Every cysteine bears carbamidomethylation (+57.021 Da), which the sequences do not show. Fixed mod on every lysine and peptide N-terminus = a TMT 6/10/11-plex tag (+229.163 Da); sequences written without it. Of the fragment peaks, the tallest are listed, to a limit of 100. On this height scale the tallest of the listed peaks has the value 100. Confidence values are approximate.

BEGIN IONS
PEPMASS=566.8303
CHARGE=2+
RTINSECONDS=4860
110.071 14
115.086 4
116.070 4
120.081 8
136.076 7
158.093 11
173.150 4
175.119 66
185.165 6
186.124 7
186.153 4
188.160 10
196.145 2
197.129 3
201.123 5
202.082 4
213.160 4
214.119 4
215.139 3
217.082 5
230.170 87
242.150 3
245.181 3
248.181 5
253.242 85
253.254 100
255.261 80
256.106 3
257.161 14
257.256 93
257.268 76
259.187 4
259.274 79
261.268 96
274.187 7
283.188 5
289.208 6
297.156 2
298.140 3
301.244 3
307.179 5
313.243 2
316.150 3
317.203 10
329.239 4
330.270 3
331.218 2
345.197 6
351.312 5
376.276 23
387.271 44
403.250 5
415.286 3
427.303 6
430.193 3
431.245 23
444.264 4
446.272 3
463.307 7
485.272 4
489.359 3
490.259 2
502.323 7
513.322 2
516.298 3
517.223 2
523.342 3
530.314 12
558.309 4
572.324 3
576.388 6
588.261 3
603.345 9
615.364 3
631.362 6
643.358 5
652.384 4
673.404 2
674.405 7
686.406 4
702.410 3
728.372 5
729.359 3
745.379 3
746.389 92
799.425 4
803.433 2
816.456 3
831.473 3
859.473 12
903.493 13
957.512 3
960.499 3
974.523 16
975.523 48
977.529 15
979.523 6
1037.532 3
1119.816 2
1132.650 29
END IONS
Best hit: SNVTDIVR (confident, 99%)
PTMs: only the fixed ones
Calculated monoisotopic mass: 1131.6451 Da
Precursor error: +0.9 ppm
Explained intensity: 33%
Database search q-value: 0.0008
Observed mass: 1131.646 Da
Fragment matches: 158.09 = y1-NH3 | 175.12 = y1 | 230.17 = tag ion | 257.16 = y2-NH3 | 274.19 = y2 | 289.21 = a1 | 298.14 = VTD-H2O internal | 316.15 = VTD internal | 317.20 = b1 | 387.27 = y3 | 403.25 = a2 | 430.19 = NVTD internal | 431.25 = b2 | 485.27 = y4-NH3 | 502.32 = a3 | 530.31 = b3 | 603.35 = y5 | 631.36 = b4 | 702.41 = y6 | 728.37 = b5-H2O | 729.36 = b5-NH3 | 746.39 = b5 | 799.43 = y7-NH3 | 816.46 = y7 | 831.47 = a6 | 859.47 = b6 | 1132.65 = precursor

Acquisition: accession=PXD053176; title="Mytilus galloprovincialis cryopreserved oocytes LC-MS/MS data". Derived from Mytilus galloprovincialis. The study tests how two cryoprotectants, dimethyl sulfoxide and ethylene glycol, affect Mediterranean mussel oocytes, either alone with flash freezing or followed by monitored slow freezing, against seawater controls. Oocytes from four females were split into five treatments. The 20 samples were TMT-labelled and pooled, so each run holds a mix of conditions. Sample details: material: oocytes; multiplexed conditions: seawater control, DMSO 1.5 M, ethylene glycol 1.5 M, each cryoprotectant with flash freezing or monitored slow freezing; fraction: 4. The digestion used trypsin. The experiment used LTQ Orbitrap Elite as its mass spectrometer.